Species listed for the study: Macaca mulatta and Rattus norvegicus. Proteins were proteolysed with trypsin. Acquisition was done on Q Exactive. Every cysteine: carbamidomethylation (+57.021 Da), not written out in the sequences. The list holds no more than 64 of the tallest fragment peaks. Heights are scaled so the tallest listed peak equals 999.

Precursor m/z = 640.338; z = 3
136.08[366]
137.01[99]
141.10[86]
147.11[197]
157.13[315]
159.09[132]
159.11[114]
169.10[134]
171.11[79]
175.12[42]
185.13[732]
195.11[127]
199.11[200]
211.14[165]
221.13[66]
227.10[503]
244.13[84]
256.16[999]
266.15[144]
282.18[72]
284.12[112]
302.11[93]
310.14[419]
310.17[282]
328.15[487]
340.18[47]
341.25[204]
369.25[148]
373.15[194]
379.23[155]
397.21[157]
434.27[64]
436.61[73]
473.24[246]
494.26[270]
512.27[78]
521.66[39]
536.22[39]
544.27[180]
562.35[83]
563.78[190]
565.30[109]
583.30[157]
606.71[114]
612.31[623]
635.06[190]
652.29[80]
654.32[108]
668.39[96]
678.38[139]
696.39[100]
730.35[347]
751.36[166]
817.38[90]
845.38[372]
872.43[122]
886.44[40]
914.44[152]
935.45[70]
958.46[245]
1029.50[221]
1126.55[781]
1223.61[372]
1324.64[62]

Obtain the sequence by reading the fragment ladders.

Precursor neutral mass is 1917.992 Da (m/z 640.338, charge state 3+).

y series read C-terminus first; origin at water plus a proton (19.018):
y1 147.11: +128.09 = K
y2 310.17: +163.06 = Y
y3 473.24: +163.07 = Y
y4 544.27: +71.03 = A
y5 730.35: +186.08 = W
y6 845.38: +115.03 = D
y7 958.46: +113.08 = L/I
y8 1029.50: +71.04 = A
y9 1126.55: +97.05 = P
y10 1223.61: +97.06 = P
Delta (MH+ - last y): 695.39 = an unresolved gap

b ions read from the N-terminal end; the starting point is a proton (1.007):
b2 185.13: +184.12 = possibly A + L/I
b3 256.16: +71.03 = A
b4 369.25: +113.09 = L/I
b(n) 696.39: +327.14 = an unresolved gap

Putting the steps together: {184.12}AL{327.14}PPALDWAYYK. This is not a full sequence. L is written for L/I.

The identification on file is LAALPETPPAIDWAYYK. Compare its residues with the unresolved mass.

LA accounts for the 184.12 gap (calc. 184.121).
PET accounts for the 327.14 gap (calc. 327.143).
Total: 1917.988 Da calculated, 1917.992 Da from the precursor.

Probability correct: 0.99
Interpreted peaks: 147.11 y1, 310.17 y2, 473.24 y3, 544.27 y4, 730.35 y5, 845.38 y6, 958.46 y7, 1029.50 y8, 1126.55 y9, 563.78 y9^2, 1223.61 y10, 612.31 y10^2, 185.13 b2, 256.16 b3, 369.25 b4, 696.39 b7, 678.38 b7-18, 157.13 a2, 341.25 a4, 668.39 a7, 141.10 int PA-28, 169.10 int PA, 171.11 int TP-28, 195.11 int PP, 199.11 int TP, 211.14 int LP, 227.10 int PE, 266.15 int PPA, 282.18 int ALP, 302.11 int DW, 310.14 int PET-18, 328.15 int PET, 340.18 int LPE, 373.15 int DWA, 379.23 int PPAI, 397.21 int PAID, 494.26 int PPAID, 536.22 int DWAY, 654.32 int PAIDWA, 136.08 immonium Y, 159.09 immonium W